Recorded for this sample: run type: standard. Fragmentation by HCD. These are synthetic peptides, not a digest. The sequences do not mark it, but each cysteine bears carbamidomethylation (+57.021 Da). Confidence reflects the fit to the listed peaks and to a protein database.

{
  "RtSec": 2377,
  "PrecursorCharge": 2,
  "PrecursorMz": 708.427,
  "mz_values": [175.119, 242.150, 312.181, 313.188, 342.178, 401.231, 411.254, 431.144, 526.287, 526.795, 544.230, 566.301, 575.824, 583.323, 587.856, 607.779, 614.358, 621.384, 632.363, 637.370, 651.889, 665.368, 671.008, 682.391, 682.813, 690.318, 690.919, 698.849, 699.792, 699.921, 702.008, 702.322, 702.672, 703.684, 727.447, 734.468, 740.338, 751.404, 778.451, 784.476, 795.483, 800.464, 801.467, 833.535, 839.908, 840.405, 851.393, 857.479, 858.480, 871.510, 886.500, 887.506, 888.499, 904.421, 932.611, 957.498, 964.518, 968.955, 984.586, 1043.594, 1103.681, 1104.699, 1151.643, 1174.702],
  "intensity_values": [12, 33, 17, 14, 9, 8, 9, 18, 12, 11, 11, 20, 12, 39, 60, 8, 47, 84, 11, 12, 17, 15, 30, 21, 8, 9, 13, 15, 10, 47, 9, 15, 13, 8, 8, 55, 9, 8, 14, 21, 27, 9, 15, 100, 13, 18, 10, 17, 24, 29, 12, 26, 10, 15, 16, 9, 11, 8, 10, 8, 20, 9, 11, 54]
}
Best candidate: LQAGNVVLPLVHR (confidence 0.99)
Elemental formula: C64H110N20O16; Explained intensity: 54%; Bonds covered: 10 of 12; Stretches of unproven order: G4-N5, P9-L10
Interpreted peaks: 175.119 y1, 242.150 b2, 312.181 y2, 313.188 b3, 342.178 AGNV internal, 411.254 y3, 566.301 b6-NH3, 583.323 b6, 587.856 y11^2+, 621.384 y5, 651.889 y12^2+, 665.368 b7-NH3, 682.391 b7, 699.921 precursor-NH3^2+, 734.468 y6, 778.451 b8-NH3, 795.483 b8, 833.535 y7, 932.611 y8, 1103.681 y10, 1104.699 b11, 1174.702 y11